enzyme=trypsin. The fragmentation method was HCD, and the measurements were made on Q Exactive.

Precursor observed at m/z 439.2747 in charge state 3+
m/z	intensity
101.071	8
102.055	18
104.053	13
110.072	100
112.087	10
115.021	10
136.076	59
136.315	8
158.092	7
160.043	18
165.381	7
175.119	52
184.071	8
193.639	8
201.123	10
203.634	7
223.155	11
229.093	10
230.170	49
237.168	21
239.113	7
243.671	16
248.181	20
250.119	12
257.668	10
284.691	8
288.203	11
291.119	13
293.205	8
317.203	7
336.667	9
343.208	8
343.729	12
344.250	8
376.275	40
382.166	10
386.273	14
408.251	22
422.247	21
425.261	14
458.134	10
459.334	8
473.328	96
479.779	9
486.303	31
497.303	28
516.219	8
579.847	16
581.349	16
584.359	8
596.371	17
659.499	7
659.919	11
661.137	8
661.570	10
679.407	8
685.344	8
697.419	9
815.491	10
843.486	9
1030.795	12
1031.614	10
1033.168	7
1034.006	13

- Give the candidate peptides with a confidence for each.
  [+229.1629]-RQVTEPK[+229.1629]
Confidence: 90%
Runners-up: -

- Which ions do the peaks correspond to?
  y1+: 376.275
y2+: 473.328
y2++: 237.168
b1+: 386.273
b1++: 193.639
b2++: 257.668
b5+: 843.486
b5++: 422.247
y3-H2O+: 584.359
y4-H2O++: 343.208
b2-NH3+: 497.303
b3-NH3+: 596.371
b4-NH3+: 697.419
a5+: 815.491
imm(Q): 101.071
imm(E): 102.055
imm(R-NH3): 112.087
intact tag: 230.170

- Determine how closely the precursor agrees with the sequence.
  By calculation the m/z is 439.2748, which means an error of -0.2 ppm.

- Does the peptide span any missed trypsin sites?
  Count: 1. Location: after R1.

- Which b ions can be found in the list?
  b1, b2 and b5.